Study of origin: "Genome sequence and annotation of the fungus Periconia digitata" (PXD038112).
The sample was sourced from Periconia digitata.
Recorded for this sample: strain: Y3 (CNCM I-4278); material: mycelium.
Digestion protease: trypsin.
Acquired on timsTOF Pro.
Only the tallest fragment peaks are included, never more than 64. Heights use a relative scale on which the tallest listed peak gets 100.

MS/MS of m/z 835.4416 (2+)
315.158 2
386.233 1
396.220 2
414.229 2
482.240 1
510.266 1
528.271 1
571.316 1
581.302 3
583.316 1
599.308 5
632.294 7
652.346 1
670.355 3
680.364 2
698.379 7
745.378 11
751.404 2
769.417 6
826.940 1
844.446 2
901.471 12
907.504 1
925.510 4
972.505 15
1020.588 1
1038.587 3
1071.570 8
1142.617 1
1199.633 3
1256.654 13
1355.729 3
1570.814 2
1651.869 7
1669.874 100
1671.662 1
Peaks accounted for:
mz,ion
396.220,b5-18
414.229,b5
510.266,b7-18
528.271,b7
571.316,a8
581.302,b8-18
599.308,b8
632.294,y6
680.364,b9-18
698.379,b9
745.378,y7
751.404,b10-18
769.417,b10
826.940,precursor-17(2+)
844.446,y8
901.471,y9
907.504,b12-18
925.510,b12
972.505,y10
1020.588,b13-18
1038.587,b13
1071.570,y11
1142.617,y12
1199.633,y13
1256.654,y14
1355.729,y15
1570.814,y18
1669.874,precursor
Putative peptide: VGGTVGGAVAGVLGNDAQK - 99%
Modifications: none
Calculated monoisotopic mass: 1668.8795 Da
Precursor mass error: -6.5 ppm
Share of listed intensity explained: 92%
Cleavages seen: 11 of 18
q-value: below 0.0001
Protein match: CsbD-like domain-containing protein (PDIGIT_LOCUS5867, A0A9W4UBF5)
Residues: 143-161
Residues the ladder does not order: G2-T4, G14-K19